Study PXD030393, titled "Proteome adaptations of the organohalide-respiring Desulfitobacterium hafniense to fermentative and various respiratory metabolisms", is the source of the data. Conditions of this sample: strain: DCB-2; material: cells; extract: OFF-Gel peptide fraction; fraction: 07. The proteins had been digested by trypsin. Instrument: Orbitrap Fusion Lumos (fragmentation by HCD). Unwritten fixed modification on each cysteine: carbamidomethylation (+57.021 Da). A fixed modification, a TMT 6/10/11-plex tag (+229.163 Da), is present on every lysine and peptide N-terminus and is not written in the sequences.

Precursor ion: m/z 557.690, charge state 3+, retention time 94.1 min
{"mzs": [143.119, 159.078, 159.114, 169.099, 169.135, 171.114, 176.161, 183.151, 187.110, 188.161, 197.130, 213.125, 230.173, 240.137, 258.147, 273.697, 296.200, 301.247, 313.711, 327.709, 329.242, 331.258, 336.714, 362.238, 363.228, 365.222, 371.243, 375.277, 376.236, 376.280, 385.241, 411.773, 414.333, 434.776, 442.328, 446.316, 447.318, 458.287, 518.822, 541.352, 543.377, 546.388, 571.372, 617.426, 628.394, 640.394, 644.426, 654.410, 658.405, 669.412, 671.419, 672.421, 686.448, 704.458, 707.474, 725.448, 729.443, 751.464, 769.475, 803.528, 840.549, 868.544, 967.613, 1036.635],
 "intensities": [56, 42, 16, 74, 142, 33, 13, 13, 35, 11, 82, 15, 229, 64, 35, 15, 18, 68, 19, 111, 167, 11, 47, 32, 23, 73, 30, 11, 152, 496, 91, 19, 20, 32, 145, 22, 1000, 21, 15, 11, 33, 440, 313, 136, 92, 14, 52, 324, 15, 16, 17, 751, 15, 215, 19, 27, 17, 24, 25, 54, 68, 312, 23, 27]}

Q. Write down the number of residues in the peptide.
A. A total of 12 residues.

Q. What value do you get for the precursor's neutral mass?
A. By the relation M = (m/z − 1.00728) × 3, M is 1670.048 Da.

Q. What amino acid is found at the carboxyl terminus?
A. Lysine, K.

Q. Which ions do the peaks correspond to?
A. 143.119 = internal-AV-CO, 159.078 = internal-SA, 159.114 = internal-VS-CO, 169.099 = internal-VS-H2O, 169.135 = internal-PV-CO, 171.114 = internal-AV, 187.110 = internal-VS, 197.130 = internal-PV, 230.173 = whole tag, 240.137 = internal-VSA-H2O, 258.147 = internal-VSA, 273.697 = y3(2+), 296.200 = internal-PVV, 301.247 = a1, 329.242 = b1, 376.280 = y1, 414.333 = a2, 442.328 = b2, 447.318 = y2, 543.377 = a3, 546.388 = y3, 571.372 = b3, 617.426 = y4, 644.426 = a4, 654.410 = b4-H2O, 672.421 = b4, 686.448 = y5-H2O, 704.458 = y5, 751.464 = b5-H2O, 769.475 = b5, 803.528 = y6, 840.549 = a6, 868.544 = b6, 967.613 = b7, 1036.635 = b8-H2O

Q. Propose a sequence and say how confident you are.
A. VIETPVVSAVAK (confidence 99%)

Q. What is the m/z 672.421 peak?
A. The m/z 672.421 peak is b4, meaning the first 4 residues (VIET), charge 1+.

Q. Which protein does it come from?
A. Flotillin-like protein FloA (floA, B8FYJ9), residues 134 to 145.